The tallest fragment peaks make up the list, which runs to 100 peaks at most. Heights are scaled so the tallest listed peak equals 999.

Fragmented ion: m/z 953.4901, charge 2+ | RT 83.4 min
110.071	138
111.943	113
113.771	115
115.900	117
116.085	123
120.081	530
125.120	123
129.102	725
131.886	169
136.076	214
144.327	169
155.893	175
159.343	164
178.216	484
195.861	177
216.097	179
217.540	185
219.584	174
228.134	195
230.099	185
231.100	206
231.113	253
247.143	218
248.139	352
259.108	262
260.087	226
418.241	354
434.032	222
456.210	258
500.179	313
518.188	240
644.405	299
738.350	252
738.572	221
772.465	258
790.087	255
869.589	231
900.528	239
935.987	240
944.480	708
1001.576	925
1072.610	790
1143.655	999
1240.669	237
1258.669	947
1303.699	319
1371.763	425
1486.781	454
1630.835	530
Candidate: QFGSDLDAATQQLLSRGV (99%)
Modifications: none | Elemental formula: C81H132N24O29 | Calculated mass: 1904.9592 Da | Mass error: +3.4 ppm | Share of listed intensity explained: 56% | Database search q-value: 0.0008 | Taxon: Homo sapiens | Observed mass: 1904.966 Da | Order not shown by the fragments: Q1-F2, G3-S4, S15-V18
Ions assigned:
418.241  y4
644.405  y6
772.465  y7
900.528  y8
1001.576  y9
1072.610  y10
1143.655  y11
1258.669  y12
1371.763  y13
1486.781  y14
1630.835  y16
1240.669  y12-H2O
259.108  b2-NH3
518.188  b5-NH3
248.139  a2
944.480  precursor-H2O 2+
260.087  internal GSD
120.081  immonium F

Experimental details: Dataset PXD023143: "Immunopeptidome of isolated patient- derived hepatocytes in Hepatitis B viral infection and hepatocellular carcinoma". Sample source (organism): Homo sapiens. Experimental condition: extract: HLA-I bound peptides (immunoprecipitation). Keep in mind that nobody digested this sample with a protease before measuring it. Measured on Orbitrap Fusion Lumos (HCD).